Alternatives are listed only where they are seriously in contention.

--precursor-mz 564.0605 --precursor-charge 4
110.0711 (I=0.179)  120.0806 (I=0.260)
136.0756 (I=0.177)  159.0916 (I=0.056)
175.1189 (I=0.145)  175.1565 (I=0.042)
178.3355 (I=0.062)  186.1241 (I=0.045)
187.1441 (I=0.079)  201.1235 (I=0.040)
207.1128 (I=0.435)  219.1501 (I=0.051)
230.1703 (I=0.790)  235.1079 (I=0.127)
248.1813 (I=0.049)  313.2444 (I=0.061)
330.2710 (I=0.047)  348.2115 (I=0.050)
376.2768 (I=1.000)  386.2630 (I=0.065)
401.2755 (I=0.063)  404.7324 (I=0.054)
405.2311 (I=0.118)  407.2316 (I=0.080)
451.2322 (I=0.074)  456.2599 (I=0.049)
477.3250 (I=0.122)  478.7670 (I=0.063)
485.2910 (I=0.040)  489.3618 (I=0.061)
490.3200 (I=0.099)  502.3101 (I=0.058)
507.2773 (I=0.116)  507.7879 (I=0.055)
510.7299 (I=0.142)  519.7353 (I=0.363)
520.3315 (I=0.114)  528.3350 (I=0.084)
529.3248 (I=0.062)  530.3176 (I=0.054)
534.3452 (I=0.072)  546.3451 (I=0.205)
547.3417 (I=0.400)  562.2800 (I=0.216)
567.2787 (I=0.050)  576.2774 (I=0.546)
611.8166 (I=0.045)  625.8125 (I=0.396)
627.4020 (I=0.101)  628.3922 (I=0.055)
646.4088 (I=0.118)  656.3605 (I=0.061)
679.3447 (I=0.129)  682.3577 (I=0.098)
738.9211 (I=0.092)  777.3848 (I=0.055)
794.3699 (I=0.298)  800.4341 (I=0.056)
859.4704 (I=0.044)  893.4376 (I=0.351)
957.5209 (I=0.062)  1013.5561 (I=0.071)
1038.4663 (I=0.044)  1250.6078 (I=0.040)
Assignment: ELRDHADSNIVIMLVGNK[+229.1629]
ID confidence: highly likely
Precursor error: -0.9 ppm
Cleavages seen: 8 of 17
Residues whose order the peaks leave open: E1-N9, M13-L14
Annotated peaks:
m/z 376.28: y(1)
m/z 490.32: y(2)
m/z 547.34: y(3)
m/z 646.41: y(4)
m/z 502.31: y(7)++
m/z 1038.47: b(9)
m/z 519.74: b(9)++
m/z 576.28: b(10)++
m/z 1250.61: b(11)
m/z 625.81: b(11)++
m/z 682.36: b(12)++
m/z 530.32: y(3)-NH3
m/z 510.73: b(9)-H2O++
m/z 110.07: imm(H)
m/z 230.17: whole tag

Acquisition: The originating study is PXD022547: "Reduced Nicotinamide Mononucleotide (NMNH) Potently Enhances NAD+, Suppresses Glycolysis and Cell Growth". The sample material stems from Homo sapiens. Sample details: material: cultured cells. Cleaved with trypsin. MS/MS on Orbitrap Fusion Lumos, fragmentation by HCD.